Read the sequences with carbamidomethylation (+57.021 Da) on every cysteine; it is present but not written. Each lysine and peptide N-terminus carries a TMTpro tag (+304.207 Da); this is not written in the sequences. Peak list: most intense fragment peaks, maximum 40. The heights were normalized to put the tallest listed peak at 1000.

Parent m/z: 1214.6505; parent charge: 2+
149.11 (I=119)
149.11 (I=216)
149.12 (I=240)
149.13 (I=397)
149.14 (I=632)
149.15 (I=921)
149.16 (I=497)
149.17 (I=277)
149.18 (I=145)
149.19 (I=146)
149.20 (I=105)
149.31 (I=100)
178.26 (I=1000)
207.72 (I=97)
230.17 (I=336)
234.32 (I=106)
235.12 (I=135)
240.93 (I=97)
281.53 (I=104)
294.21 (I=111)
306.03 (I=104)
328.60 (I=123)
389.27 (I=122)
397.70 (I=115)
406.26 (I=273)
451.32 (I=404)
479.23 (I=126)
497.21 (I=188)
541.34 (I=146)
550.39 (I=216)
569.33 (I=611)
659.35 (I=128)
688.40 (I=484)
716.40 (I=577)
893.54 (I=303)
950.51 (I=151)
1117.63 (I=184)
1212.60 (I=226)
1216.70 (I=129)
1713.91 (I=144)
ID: TYFPHFDVSHGSAQVK - secure, 99%
Mods: only the fixed ones | Monoisotopic mass: 2427.2832 Da | Matched intensity: 37% | Bonds covered: 9 of 15 | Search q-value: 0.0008 | Observed mass: 2427.286 Da
Fragment ions: b1 406.26, y1 451.32, internal-PHFD 497.21, a2 541.34, y2 550.39, b2 569.33, a3 688.40, b3 716.40, y6 893.54, b5 950.51, y8 1117.63, b7 1212.60, y9 1216.70

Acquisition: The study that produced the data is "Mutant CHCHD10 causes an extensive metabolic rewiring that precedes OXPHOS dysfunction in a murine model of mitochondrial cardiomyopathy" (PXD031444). The specimen is from Mus musculus. Digest: trypsin. Spectra from Orbitrap Fusion Lumos, fragmentation method HCD.